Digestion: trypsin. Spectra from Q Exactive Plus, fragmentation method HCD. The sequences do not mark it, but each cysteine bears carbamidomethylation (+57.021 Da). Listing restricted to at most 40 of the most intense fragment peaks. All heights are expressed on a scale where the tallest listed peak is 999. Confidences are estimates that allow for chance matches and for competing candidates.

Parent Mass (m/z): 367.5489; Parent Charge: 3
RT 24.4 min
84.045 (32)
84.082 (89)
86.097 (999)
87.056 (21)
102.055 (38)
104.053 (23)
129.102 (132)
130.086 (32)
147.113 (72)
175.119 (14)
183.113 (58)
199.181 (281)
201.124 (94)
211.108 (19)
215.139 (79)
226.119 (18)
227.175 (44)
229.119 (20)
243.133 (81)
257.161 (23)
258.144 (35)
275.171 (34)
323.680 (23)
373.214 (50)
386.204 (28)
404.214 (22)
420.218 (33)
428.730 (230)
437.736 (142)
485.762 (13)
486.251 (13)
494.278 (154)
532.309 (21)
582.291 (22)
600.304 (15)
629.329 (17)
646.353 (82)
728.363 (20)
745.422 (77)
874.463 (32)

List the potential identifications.
  LIEVNKEQK (very high)

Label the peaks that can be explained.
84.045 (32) [imm E-18]
84.082 (89) [imm K-17]
86.097 (999) [imm L/I]
87.056 (21) [imm N]
102.055 (38) [imm E]
104.053 (23) [?]
129.102 (132) [y1-18]
130.086 (32) [y1-17]
147.113 (72) [y1]
175.119 (14) [?]
183.113 (58) [?]
199.181 (281) [a2]
201.124 (94) [internal-EV-28]
211.108 (19) [internal-EV-18]
215.139 (79) [internal-IE-28]
226.119 (18) [?]
227.175 (44) [b2]
229.119 (20) [internal-EV]
243.133 (81) [internal-IE]
257.161 (23) [y2-18]
258.144 (35) [y2-17]
275.171 (34) [y2]
323.680 (23) [y5^2+]
373.214 (50) [y6^2+]
386.204 (28) [y3-18]
404.214 (22) [y3]
420.218 (33) [?]
428.730 (230) [y7-18^2+]
437.736 (142) [y7^2+]
485.762 (13) [y8-17^2+]
486.251 (13) [?]
494.278 (154) [y8^2+]
532.309 (21) [y4]
582.291 (22) [?]
600.304 (15) [?]
629.329 (17) [y5-17]
646.353 (82) [y5]
728.363 (20) [?]
745.422 (77) [y6]
874.463 (32) [y7]

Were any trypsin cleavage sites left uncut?
The sequence shows 1: after K6.

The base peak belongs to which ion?
mz=86.097; ion=imm L/I; description=the immonium ion of leucine or isoleucine